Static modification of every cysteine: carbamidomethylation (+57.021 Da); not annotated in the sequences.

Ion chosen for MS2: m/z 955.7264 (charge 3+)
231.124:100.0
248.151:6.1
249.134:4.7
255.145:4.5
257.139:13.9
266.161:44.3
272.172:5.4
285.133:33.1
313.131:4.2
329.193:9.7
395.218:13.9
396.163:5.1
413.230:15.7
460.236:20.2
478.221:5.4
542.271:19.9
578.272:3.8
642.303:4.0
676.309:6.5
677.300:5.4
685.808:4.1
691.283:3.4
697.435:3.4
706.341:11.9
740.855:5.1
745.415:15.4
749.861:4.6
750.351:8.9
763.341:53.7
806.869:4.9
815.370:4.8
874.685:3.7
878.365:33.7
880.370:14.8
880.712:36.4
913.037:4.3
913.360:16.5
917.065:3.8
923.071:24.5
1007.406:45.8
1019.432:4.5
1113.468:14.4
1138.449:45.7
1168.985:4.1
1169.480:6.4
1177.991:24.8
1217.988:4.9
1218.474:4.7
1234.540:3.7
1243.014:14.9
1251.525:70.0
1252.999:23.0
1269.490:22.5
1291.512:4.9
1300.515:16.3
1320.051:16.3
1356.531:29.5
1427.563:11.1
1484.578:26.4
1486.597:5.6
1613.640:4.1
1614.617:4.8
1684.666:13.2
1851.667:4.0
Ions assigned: 272.172 -> y2 +PR, 329.193 -> y3 +G, 460.236 -> y4 +M, 676.309 -> y6 +SE, 763.341 -> y7 +S, 878.365 -> y8 +D, 1007.406 -> y9 +E, 1138.449 -> y10 +M, 1269.490 -> y11 +M, 1356.531 -> y12 +S, 1427.563 -> y13 +A, 1484.578 -> y14 +G, 1613.640 -> y15 +E, 1684.666 -> y16 +A, 1851.667 -> y17 +S[+79.9663], 1300.515 -> y24++, 913.037 -> y25+++ +H, 266.161 -> b2 +KH, 413.230 -> b3 +F, 542.271 -> b4 +E, 255.145 -> y2-NH3, 1019.432 -> y20-H3PO4++, 1113.468 -> y22-H3PO4++, 1177.991 -> y23-H3PO4++, 1218.474 -> y23-NH3++, 1291.512 -> y24-H2O++, 1320.051 -> y25-H3PO4++, 248.151 -> b2-H2O, 249.134 -> b2-NH3, 395.218 -> b3-H2O, 1234.540 -> b11-H2O, 642.303 -> b12-H3PO4++, 706.341 -> b14-H3PO4++, 749.861 -> b15-H3PO4++, 815.370 -> b16-H3PO4++, 923.071 -> precursor-H3PO4+++, 257.139 -> int(HF-CO), 285.133 -> int(HF)
Hits:
1. KHFESTGRAS[+79.9663]AEGASMMEDSSEMGPR - 80%
2. KHFEST[+79.9663]GRASAEGASMMEDSSEMGPR - 10%
3. KHFES[+79.9663]TGRASAEGASMMEDSSEMGPR - 10%
The peaks do not settle the modification site.

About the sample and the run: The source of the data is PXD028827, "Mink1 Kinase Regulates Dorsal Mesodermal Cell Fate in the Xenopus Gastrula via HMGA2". Organism: Xenopus tropicalis. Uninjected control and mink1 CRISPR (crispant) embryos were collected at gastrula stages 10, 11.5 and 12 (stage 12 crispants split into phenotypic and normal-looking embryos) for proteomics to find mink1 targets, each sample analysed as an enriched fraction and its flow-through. Sample conditions: material: whole embryo lysate, soluble fraction; genotype: mink1 crispant; treatment: Cas9 with mink1 sgRNA injection; time: stage 10. The instrument in this experiment was LTQ Orbitrap Elite.